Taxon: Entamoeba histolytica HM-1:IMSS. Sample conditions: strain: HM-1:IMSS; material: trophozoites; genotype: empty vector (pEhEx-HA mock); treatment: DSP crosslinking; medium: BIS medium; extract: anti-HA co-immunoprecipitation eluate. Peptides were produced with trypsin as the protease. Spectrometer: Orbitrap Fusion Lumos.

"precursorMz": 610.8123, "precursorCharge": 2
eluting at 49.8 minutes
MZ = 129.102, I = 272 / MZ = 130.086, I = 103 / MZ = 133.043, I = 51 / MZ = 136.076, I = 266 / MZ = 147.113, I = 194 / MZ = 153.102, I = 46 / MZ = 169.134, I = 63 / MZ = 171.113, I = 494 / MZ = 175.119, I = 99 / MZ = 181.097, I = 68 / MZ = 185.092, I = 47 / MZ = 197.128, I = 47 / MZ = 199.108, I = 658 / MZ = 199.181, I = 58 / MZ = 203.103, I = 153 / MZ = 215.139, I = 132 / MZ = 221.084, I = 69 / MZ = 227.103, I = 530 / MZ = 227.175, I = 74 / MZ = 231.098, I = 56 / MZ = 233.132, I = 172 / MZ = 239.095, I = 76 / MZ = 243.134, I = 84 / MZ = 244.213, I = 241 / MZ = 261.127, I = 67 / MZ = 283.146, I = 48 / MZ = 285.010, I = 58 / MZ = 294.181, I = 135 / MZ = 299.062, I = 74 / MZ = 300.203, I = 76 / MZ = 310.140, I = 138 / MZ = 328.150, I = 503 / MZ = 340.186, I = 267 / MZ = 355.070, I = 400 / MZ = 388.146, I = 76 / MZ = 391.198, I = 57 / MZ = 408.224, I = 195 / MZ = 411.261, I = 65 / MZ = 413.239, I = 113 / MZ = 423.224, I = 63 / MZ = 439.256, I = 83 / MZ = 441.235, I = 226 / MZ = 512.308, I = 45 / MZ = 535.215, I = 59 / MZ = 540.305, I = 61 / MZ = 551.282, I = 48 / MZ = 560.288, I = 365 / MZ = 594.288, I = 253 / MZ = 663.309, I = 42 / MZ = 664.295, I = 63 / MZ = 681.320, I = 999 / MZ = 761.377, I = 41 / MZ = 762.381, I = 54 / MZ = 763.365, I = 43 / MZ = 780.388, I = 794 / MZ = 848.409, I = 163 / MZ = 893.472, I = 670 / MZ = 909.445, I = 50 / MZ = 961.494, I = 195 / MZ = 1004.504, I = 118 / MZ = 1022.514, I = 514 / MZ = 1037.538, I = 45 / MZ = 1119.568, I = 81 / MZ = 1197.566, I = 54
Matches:
  TPELVSGENFK: 0.99
PTMs: none
Formula: C54H85N13O19
Calculated monoisotopic mass: 1219.6085 Da
Precursor error: +1.3 ppm
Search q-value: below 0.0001
Taxon: Entamoeba histolytica
Precursor neutral mass: 1219.610 Da
Fragment matches: y1-H2O (129.10) | y1-NH3 (130.09) | y1 (147.11) | a2 (171.11) | b2-H2O (181.10) | b2 (199.11) | int(EL-CO) (215.14) | int(PE) (227.10) | int(EL) (243.13) | y2 (294.18) | b3-H2O (310.14) | b3 (328.15) | int(PEL) (340.19) | int(SGEN) (388.15) | y3-NH3 (391.20) | y3 (408.22) | a4 (413.24) | b4-H2O (423.22) | int(PELV) (439.26) | b4 (441.24) | a5 (512.31) | b5 (540.31) | y10-H2O^2 (551.28) | y10^2 (560.29) | y5 (594.29) | y6-H2O (663.31) | y6-NH3 (664.30) | y6 (681.32) | y7-H2O (762.38) | y7-NH3 (763.37) | y7 (780.39) | y8 (893.47) | y9-H2O (1004.50) | y9 (1022.51) | y10 (1119.57)